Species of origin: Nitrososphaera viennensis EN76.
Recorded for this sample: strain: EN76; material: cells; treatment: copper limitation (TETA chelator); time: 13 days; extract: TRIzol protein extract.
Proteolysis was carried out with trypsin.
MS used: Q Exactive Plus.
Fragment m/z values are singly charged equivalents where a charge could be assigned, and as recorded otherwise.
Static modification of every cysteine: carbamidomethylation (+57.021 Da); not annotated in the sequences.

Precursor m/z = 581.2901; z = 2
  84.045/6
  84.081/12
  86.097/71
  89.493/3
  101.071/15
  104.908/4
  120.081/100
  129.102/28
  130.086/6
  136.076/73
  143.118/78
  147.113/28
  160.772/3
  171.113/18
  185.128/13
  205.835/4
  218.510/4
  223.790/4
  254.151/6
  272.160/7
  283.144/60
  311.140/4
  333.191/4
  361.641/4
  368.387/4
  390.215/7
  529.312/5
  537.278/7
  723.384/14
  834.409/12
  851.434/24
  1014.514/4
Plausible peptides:
  FYQSVFGWK, probability 99%
Formula: C59H76N12O13; Theoretical neutral mass: 1160.5655 Da; Precursor mass error: +0.1 ppm; Matched intensity: 64%; Bond coverage: 7 of 8; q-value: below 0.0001; From protein: Putative glyoxalase/bleomycin resistance domain protein (NVIE_017150, A0A060HHB4); Species: Nitrososphaera viennensis; Order not fixed by the main ion series: S4-V5
Peaks accounted for:
immonium Q-17 84.045
immonium K-17 84.081
immonium Q 101.071
immonium F 120.081
y1-18 129.102
y1-17 130.086
immonium Y 136.076
y1 147.113
a2 283.144
b2 311.140
y2 333.191
y3 390.215
y4 537.278
y6 723.384
y7-17 834.409
y7 851.434
y8 1014.514